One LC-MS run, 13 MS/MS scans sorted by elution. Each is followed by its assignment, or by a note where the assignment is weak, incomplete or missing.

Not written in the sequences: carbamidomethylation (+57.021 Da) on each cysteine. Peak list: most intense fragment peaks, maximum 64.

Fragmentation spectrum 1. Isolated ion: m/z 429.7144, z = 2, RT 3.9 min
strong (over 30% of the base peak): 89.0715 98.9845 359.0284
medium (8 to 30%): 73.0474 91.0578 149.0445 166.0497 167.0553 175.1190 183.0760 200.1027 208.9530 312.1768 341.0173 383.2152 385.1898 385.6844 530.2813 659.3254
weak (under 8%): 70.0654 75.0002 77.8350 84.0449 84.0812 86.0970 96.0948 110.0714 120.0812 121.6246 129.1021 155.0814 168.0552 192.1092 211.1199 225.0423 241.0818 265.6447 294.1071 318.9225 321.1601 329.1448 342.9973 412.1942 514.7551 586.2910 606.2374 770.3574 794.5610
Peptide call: AQEFAHR
Confidence: firm, 99%
Also possible: -
Molecular formula: C37H55N13O11; Backbone bonds with an ion: 5 of 6; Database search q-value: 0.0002
Ion assignments:
84.0449,E-H2O immonium
110.0714,H immonium
120.0812,F immonium
175.1190,y1
183.0760,b2-NH3
200.1027,b2
265.6447,y4^2
312.1768,y2
321.1601,y5-H2O^2
329.1448,b3
383.2152,y3
385.1898,y6-H2O^2
385.6844,y6-NH3^2
530.2813,y4
659.3254,y5
770.3574,y6-NH3

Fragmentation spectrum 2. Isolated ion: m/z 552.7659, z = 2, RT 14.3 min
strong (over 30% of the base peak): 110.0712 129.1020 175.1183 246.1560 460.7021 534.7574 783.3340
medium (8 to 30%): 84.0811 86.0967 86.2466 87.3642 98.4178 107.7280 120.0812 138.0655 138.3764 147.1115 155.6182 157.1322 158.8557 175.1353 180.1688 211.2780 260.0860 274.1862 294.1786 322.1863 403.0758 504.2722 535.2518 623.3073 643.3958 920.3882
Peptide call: ALHCFTEAR
Confidence: firm, 99%
Also possible: -
Molecular formula: C47H73N15O14S; Backbone bonds with an ion: 5 of 8; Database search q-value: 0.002
Ion assignments:
86.0967,L/I immonium
110.0712,H immonium
120.0812,F immonium
157.1322,a2
175.1183,y1
246.1560,y2
322.1863,b3
460.7021,y7^2
623.3073,y5
783.3340,y6
920.3882,y7

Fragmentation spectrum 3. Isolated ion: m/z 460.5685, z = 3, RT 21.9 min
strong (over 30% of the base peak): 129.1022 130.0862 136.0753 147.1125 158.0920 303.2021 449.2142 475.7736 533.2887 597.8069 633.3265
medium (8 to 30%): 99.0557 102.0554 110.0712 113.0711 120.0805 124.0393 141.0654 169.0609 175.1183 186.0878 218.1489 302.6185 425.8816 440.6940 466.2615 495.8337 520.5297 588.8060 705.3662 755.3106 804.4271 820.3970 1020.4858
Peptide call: NAEDLRNTYGVK
Confidence: firm, 99%
Also possible: -
Molecular formula: C58H94N18O21; Backbone bonds with an ion: 7 of 11; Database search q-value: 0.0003
Ion assignments:
102.0554,E immonium
129.1022,y1-H2O
130.0862,y1-NH3
136.0753,Y immonium
147.1125,y1
158.0920,a2
169.0609,b2-NH3
186.0878,b2
303.2021,y3
466.2615,y4
475.7736,y8^2
533.2887,y9^2
588.8060,y10-H2O^2
597.8069,y10^2
633.3265,y11^2

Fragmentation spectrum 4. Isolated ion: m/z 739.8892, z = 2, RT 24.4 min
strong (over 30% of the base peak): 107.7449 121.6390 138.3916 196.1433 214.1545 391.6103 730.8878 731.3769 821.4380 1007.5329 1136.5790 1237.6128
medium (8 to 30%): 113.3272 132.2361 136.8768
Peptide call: QITESVTQTGTSVK
Confidence: good, 90%
Also possible: -
Molecular formula: C61H107N17O25; Backbone bonds with an ion: 4 of 13; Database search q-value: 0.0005
Ion assignments:
214.1545,a2
730.8878,prec-H2O^2
731.3769,prec-NH3^2
821.4380,y8
1007.5329,y10
1136.5790,y11
1237.6128,y12

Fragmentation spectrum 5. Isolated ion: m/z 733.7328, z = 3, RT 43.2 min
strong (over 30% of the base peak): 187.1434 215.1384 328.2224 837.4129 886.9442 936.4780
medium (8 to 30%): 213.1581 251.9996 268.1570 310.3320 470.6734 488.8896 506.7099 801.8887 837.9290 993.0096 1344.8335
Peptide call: TLLVVASSDKGLCGGIHSGLSK
Confidence: tentative, 60%
Also possible: anything else (tentative, 40%)
Ion assignments:
187.1434,a2
213.1581,int. LV
215.1384,b2
328.2224,b3
801.8887,y16^2
837.4129,y17^2
886.9442,y18^2
936.4780,y19^2
993.0096,y20^2

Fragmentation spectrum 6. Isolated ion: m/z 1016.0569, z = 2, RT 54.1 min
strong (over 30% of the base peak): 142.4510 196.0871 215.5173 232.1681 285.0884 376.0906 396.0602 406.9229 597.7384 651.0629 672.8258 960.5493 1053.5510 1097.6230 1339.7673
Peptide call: VTNTYLNKHPLLDFSLR
Confidence: tentative, 60%
Also possible: anything else (tentative, 40%)
Ion assignments:
960.5493,y8
1053.5510,b9-H2O
1097.6230,y9
1339.7673,y11

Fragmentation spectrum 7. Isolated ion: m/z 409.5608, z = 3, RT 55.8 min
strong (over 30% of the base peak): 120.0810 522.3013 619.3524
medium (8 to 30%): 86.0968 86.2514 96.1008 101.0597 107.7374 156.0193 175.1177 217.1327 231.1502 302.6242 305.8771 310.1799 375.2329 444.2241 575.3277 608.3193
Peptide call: KFGQFPFSLR
Confidence: good, 90%
Also possible: -
Molecular formula: C60H87N15O13; Backbone bonds with an ion: 4 of 9; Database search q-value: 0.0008
Ion assignments:
86.0968,L/I immonium
120.0810,F immonium
175.1177,y1
310.1799,y5^2
375.2329,y3
444.2241,b4-NH3
522.3013,y4
608.3193,b5
619.3524,y5

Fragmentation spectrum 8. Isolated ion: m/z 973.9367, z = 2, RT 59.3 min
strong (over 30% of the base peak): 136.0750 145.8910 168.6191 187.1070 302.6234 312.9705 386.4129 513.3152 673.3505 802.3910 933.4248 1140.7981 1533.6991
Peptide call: SVYSSTM(+15.99)ELMECPQIR
Confidence: good, 90%
Also possible: -
Molecular formula: C80H131N21O29S3; Backbone bonds with an ion: 5 of 15; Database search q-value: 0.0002
Ion assignments:
136.0750,Y immonium
187.1070,b2
513.3152,y4
673.3505,y5
802.3910,y6
933.4248,y7
1533.6991,y13-CH4SO

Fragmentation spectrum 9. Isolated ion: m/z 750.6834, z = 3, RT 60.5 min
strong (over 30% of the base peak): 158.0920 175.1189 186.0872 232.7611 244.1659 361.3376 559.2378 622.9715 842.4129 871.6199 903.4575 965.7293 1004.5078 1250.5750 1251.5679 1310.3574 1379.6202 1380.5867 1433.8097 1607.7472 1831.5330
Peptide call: NAAGETVDLEDMTYTEVVHR
Confidence: good, 90%
Also possible: -
Molecular formula: C94H148N26O36S; Backbone bonds with an ion: 7 of 19; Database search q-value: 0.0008
Ion assignments:
158.0920,a2
175.1189,y1
186.0872,b2
903.4575,y7
1004.5078,y8
1250.5750,y10
1251.5679,y10 iso1
1379.6202,y11
1607.7472,y13

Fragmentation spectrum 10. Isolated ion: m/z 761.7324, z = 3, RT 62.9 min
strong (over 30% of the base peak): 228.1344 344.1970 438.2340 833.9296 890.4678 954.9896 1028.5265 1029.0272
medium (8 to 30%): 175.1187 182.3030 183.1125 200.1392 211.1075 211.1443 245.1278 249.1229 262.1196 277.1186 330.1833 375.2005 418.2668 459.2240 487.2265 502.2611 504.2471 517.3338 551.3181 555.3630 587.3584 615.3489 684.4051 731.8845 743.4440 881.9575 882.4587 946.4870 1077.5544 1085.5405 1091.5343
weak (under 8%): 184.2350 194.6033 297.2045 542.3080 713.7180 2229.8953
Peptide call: LNFELFGSYEKRDEGPILR
Confidence: firm, 99%
Also possible: -
Molecular formula: C104H159N27O31; Backbone bonds with an ion: 10 of 18; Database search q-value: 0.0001
Ion assignments:
175.1187,y1
200.1392,a2
211.1075,b2-NH3
211.1443,int. PI
228.1344,b2
249.1229,int. FE-CO
262.1196,int. NF
277.1186,int. FE
375.2005,b3
487.2265,b4-NH3
504.2471,b4
542.3080,y9^2
555.3630,y5
684.4051,y6
731.8845,y12^2
833.9296,y14^2
881.9575,y15-NH3^2
882.4587,y15-NH3^2 iso1
890.4678,y15^2
946.4870,y16-NH3^2
954.9896,y16^2
1028.5265,y17^2
1029.0272,y17^2 iso1
1085.5405,y18^2

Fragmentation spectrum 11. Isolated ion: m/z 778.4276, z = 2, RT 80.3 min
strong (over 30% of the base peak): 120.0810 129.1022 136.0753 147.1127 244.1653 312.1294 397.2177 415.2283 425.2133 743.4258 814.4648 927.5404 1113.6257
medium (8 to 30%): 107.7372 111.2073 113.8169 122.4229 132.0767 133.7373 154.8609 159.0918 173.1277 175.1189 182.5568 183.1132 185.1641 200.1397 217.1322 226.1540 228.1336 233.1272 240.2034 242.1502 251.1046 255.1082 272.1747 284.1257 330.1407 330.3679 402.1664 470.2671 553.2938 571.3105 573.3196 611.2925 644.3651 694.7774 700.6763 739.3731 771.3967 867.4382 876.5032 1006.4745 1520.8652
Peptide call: GGTGGIWIAVADTLPK
Confidence: firm, 99%
Also possible: -
Molecular formula: C71H114N18O21; Backbone bonds with an ion: 9 of 15; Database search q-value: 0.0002
Ion assignments:
129.1022,y1-H2O
147.1127,y1
159.0918,W immonium
226.1540,y2-H2O
228.1336,int. GGI
242.1502,int. AVA
244.1653,y2
255.1082,b4-H2O
312.1294,b5-H2O
330.1407,b5
425.2133,b6-H2O
573.3196,y5
611.2925,b7-H2O
644.3651,y6
743.4258,y7
814.4648,y8
927.5404,y9
1113.6257,y10

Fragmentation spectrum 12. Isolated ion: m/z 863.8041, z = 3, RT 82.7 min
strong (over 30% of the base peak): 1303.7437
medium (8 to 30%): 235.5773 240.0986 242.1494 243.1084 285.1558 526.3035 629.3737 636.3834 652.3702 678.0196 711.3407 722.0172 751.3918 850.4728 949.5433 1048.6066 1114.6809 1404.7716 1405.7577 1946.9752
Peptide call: AVNQLDINGLFTPGTVVVDYLGKR
Confidence: good, 90%
Also possible: -
Molecular formula: C117H189N31O35; Backbone bonds with an ion: 8 of 23; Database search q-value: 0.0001
Ion assignments:
242.1494,int. QL
243.1084,int. NQ
285.1558,b3
526.3035,b5
636.3834,y5
652.3702,y12^2
850.4728,y7
949.5433,y8
1048.6066,y9
1303.7437,y12
1404.7716,y13

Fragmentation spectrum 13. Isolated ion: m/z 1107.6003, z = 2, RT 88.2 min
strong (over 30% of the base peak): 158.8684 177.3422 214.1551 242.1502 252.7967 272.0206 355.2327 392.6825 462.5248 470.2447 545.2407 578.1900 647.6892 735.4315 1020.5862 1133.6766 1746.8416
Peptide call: QLILDGDYYLATVLSSTLTK
Confidence: tentative, 60%
Also possible: anything else (tentative, 40%)
Ion assignments:
214.1551,a2
242.1502,b2
355.2327,b3
1020.5862,y10
1133.6766,y11

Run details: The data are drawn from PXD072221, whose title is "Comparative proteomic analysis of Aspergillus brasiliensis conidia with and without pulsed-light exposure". Species: Aspergillus brasiliensis CBS 101740. Shotgun proteomics compared Aspergillus brasiliensis conidia exposed to a high-fluence pulsed-light treatment (xenon lamp) with untreated conidia, to assess molecular alterations such as oxidative damage. Four biological replicates per condition, label-free. Proteins briefly migrated in SDS-PAGE, excised as a single band, cysteines alkylated, trypsin digested; label-free LC-MS/MS on a Q Exactive HF. Experimental condition: strain: CBS 101740; material: conidia; treatment: untreated control; dose: 0 J/cm2. The peptides result from digestion with trypsin. Spectra were acquired on Q Exactive HF.